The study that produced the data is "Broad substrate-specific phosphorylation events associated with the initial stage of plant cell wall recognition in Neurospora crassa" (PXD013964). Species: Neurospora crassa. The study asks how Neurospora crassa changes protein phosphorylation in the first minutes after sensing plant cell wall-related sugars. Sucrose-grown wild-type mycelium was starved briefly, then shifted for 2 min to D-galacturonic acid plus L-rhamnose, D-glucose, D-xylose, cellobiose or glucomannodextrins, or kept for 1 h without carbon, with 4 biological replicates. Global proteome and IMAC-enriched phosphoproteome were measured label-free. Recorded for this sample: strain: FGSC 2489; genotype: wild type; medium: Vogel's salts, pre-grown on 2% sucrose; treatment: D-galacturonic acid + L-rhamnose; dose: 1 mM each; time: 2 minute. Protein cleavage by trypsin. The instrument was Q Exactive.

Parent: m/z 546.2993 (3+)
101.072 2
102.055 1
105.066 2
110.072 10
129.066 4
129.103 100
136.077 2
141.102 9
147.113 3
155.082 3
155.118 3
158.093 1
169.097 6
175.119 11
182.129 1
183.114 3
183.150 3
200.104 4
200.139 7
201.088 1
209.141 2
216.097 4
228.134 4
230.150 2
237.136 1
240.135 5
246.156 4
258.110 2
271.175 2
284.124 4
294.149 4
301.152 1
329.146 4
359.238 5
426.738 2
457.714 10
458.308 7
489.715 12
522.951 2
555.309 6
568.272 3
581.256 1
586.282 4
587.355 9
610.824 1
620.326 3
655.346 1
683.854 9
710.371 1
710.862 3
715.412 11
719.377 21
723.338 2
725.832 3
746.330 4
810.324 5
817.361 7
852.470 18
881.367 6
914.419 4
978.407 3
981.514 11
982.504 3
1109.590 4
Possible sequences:
* AKAGAEKEHQEVLAR (confidence 0.99)
Elemental formula: C69H117N23O23
Share of listed intensity explained: 41%
Bonds covered: 12 of 14
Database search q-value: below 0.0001
Source protein: Eukaryotic translation initiation factor 3 subunit A (eif3a, Q7RWT1)
Measured neutral mass: 1635.876 Da
Residues whose order the peaks leave open: A1-K2, A5-E6
Fragment ions: 101.072 immonium Q; 102.055 immonium E; 110.072 immonium H; 158.093 y1-17; 175.119 y1; 182.129 b2-18; 183.114 b2-17; 200.104 int AGA; 200.139 b2; 246.156 y2; 258.110 int GAE; 271.175 b3; 329.146 int AGAE; 359.238 y3; 426.738 y7^2; 458.308 y4; 555.309 y9^2; 587.355 y5; 610.824 y10-18^2; 655.346 y11^2; 683.854 y12^2; 710.371 y13-18^2; 710.862 y13-17^2; 715.412 y6; 719.377 y13^2; 852.470 y7; 981.514 y8; 1109.590 y9